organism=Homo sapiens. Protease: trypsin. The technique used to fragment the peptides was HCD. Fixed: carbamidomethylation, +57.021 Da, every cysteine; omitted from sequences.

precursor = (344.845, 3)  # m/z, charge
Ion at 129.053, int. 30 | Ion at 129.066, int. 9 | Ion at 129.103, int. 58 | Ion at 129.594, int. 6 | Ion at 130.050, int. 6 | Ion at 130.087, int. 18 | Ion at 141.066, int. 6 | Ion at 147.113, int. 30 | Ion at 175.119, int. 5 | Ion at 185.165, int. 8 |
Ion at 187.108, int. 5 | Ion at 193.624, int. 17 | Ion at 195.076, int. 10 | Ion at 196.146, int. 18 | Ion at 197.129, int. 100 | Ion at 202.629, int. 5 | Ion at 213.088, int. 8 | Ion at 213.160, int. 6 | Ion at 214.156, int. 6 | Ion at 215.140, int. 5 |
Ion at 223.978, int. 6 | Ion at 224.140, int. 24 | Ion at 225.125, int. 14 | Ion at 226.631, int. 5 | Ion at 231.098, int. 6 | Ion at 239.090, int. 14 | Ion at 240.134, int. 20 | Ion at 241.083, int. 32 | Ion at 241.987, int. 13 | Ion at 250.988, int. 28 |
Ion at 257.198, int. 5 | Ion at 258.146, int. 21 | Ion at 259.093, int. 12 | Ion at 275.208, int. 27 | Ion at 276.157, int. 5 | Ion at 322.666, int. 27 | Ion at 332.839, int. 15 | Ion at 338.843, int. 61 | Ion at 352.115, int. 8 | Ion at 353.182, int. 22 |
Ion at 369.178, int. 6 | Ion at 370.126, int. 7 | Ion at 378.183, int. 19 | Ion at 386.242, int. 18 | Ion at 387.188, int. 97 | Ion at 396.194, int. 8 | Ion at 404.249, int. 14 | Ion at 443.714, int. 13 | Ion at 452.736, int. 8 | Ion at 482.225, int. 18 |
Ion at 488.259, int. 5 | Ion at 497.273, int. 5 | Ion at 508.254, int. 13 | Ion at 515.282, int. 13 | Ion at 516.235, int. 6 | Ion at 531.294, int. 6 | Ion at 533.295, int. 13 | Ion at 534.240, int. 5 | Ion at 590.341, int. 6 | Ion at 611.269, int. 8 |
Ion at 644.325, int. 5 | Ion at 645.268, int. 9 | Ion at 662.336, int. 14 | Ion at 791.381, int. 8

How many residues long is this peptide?
It has 8 residues.

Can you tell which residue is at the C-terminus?
Lysine, i.e. K.

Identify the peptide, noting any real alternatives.
QLEEEEKK (99%)

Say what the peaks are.
129.103 → y_1-H2O
129.594 → y_2-NH3++
130.087 → y_1-NH3
147.113 → y_1
193.624 → y_3-H2O++
202.629 → y_3++
214.156 → a_2
224.140 → b_2-H2O
225.125 → b_2-NH3
231.098 → internal EE-CO
241.083 → internal EE-H2O
257.198 → y_2-H2O
258.146 → y_4-H2O++
259.093 → internal EE
275.208 → y_2
322.666 → y_5-H2O++
338.843 → precursor-H2O+++
353.182 → b_3-H2O
386.242 → y_3-H2O
387.188 → y_6-H2O++
396.194 → y_6++
404.249 → y_3
443.714 → b_7++
452.736 → y_7++
482.225 → b_4-H2O
515.282 → y_4-H2O
516.235 → internal EEEK
533.295 → y_4
611.269 → b_5-H2O
644.325 → y_5-H2O
662.336 → y_5
791.381 → y_6